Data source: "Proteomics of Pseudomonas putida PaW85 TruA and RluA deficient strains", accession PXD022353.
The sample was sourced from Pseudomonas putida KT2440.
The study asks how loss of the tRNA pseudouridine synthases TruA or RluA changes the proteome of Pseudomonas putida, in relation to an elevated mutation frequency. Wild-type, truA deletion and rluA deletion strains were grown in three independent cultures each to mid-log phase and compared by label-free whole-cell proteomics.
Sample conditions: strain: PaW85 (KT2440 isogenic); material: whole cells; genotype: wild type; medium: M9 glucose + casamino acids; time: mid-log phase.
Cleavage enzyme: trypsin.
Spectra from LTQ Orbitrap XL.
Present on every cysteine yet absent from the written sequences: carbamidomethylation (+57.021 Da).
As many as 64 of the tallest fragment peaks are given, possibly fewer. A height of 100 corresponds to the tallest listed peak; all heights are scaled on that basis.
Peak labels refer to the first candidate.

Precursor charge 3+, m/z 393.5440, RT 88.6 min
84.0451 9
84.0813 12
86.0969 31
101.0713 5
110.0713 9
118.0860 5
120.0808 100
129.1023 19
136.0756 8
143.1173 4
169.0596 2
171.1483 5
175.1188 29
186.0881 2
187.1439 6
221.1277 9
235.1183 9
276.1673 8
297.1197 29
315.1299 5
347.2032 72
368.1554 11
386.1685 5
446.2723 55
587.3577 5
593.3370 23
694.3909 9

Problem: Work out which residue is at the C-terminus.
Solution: Arginine (R)

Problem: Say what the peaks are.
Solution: y1 +R 175.12, y2 +T 276.17, y3 +A 347.20, y4 +V 446.27, y5 +F 593.34, y6 +T 694.39, b3 +EGQ 315.13, b4 +A 386.17, b2-H2O 169.06, b3-H2O 297.12, b4-H2O 368.16, internal GQ 186.09, Imm-E-H2O 84.05, Imm-Q 101.07, Imm-F 120.08

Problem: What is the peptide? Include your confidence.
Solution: EGQAVTFVATR
Confidence in the match: 99%
Alternatives: none close